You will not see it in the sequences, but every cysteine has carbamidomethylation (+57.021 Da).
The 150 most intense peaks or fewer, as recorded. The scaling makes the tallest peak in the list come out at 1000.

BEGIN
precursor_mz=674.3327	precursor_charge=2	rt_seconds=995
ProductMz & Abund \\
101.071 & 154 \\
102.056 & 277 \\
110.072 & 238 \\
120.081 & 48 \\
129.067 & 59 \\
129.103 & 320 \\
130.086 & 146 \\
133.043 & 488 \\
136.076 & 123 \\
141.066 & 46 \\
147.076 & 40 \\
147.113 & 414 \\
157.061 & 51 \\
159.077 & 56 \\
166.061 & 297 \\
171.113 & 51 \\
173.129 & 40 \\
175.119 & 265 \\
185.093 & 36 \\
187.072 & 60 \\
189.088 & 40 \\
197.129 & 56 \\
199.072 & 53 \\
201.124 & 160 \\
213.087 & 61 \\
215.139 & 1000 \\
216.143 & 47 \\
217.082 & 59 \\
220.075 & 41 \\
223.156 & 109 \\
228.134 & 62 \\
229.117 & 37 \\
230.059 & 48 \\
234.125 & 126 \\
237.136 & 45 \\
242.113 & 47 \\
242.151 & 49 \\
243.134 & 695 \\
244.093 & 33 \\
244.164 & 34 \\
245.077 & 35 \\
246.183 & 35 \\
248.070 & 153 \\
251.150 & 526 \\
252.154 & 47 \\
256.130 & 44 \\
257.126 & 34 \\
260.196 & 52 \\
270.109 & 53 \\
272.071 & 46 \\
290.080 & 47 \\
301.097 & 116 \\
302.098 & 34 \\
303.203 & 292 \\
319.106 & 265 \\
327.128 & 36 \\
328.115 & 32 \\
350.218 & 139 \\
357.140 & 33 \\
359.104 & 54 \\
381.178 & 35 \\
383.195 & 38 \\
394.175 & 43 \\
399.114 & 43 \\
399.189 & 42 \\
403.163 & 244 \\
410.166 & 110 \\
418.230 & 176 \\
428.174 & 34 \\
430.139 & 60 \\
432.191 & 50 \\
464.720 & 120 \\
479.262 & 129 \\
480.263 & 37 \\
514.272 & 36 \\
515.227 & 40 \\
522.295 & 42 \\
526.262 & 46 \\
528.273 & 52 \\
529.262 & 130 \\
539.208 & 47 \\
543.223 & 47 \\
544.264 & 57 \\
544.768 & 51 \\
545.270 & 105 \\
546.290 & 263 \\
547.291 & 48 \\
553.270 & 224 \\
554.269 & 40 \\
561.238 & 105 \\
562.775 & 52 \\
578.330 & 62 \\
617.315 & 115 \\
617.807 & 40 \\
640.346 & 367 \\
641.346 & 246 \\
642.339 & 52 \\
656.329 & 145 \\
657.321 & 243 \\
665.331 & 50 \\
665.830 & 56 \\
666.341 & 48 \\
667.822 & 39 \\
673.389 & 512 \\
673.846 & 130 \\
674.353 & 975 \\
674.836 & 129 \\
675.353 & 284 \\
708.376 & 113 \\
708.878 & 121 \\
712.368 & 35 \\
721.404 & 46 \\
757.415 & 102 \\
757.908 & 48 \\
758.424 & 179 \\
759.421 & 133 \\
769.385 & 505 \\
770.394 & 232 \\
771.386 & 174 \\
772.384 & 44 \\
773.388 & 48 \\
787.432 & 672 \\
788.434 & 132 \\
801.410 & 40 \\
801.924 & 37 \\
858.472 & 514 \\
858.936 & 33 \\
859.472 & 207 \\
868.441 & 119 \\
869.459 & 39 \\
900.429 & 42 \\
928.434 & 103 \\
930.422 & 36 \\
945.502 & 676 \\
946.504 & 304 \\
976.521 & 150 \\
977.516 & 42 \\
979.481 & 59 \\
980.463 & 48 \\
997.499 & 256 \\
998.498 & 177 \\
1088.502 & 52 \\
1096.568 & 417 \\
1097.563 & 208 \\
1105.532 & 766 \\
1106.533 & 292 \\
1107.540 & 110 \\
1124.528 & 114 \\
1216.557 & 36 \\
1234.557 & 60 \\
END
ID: LECSALQQDGVK
Posterior probability: 99%
Alternatives: none
Monoisotopic mass: 1346.6500 Da | Precursor error: +0.6 ppm | Cleavages seen: 9 of 11 | Protein match: Rho-related GTP-binding protein RhoG (RHOG, P84095) | Protein's organism: Homo sapiens
Annotation:
mz,ion
101.071,imm Q
102.056,imm E
129.103,y1-H2O
130.086,y1-NH3
133.043,imm C(cam)
141.066,internal-SA-H2O
147.113,y1
159.077,internal-SA
215.139,a2
216.143,a2 isotope
220.075,internal-CS-CO
230.059,internal-CS-H2O
242.151,internal-LQ
243.134,b2
244.093,internal-QD
246.183,y2
248.070,internal-CS
257.126,internal-QQ
272.071,internal-EC-H2O
290.080,internal-EC
301.097,internal-CSA-H2O
302.098,internal-CSA-H2O isotope
303.203,y3
319.106,internal-CSA
403.163,b3
418.230,y4
432.191,internal-CSAL
529.262,y5-NH3
543.223,b5-H2O
544.264,y10-H2O^2+
544.768,y10-H2O^2+ isotope
546.290,y5
547.291,y5 isotope
553.270,y10^2+
561.238,b5
657.321,y6-NH3
665.331,p-H2O^2+
665.830,p-H2O^2+ isotope
787.432,y7
788.434,y7 isotope
858.472,y8
859.472,y8 isotope
945.502,y9
946.504,y9 isotope
1088.502,y10-NH3
1105.532,y10
1106.533,y10 isotope
1107.540,y10 2nd isotope
1216.557,y11-H2O

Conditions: The sample derives from Homo sapiens. The sample: run type: fraction series; strain: Hep3B; material: cells; health: hepatocellular carcinoma; method: Q Exactive, data-dependent LC-MS/MS; fraction: fraction 21. Dissociation method: HCD.